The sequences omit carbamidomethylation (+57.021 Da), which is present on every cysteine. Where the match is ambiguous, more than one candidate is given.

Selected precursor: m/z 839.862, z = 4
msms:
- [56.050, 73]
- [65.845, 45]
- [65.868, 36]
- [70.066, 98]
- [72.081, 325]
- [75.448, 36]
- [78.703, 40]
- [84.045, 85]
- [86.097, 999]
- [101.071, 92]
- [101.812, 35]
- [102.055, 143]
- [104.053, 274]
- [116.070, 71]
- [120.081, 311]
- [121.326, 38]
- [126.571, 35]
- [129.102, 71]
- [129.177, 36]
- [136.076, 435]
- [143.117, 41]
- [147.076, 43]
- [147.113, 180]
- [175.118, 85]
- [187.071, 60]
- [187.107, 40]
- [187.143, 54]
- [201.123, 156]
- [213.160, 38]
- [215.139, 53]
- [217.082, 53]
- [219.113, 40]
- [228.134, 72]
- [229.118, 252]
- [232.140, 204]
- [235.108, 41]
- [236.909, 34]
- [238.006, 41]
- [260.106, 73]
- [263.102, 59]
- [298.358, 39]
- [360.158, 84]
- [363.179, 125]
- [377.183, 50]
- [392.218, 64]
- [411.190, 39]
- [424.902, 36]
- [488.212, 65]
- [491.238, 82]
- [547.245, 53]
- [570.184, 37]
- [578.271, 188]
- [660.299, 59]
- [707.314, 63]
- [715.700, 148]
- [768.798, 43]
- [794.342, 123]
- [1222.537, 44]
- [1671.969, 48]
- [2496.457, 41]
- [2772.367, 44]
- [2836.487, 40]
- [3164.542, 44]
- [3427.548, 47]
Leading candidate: DLMQTAFDSGINMFDNAEAYAAGESESQMGR
P(correct): 0.90
Modifications: none
Elemental formula: C139H210N38O53S3
Monoisotopic mass: 3355.4068 Da
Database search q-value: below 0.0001
Protein: Voltage-gated potassium channel protein beta-2 subunit (CNAG_04209, J9VR76)
Residues: 45-75
Organism: Cryptococcus neoformans
Neutral mass: 3355.419 Da
Order taken from the database: D1-L2, T5-A6, F7-E24
Assignments: 86.097 (immonium L/I); 136.076 (immonium Y); 120.081 (immonium F); 104.053 (immonium M); 229.118 (b2); 232.140 (y2); 578.271 (y5); 201.123 (a2); 102.055 (immonium E); 363.179 (y3); 794.342 (y7); 101.071 (immonium Q); 84.045 (immonium E-H2O); 175.118 (y1); 360.158 (b3); 491.238 (y4); 260.106 (internal MQ); 228.134 (internal IN); 488.212 (b4); 707.314 (y6); 187.071 (internal GE); 263.102 (internal FD); 660.299 (b6); 217.082 (internal ES); 377.183 (internal AYAA); 235.108 (internal AY); 219.113 (internal AF)

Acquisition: The sample was sourced from Cryptococcus neoformans VNI. The protease used was trypsin. Analysis was carried out on Q Exactive HF.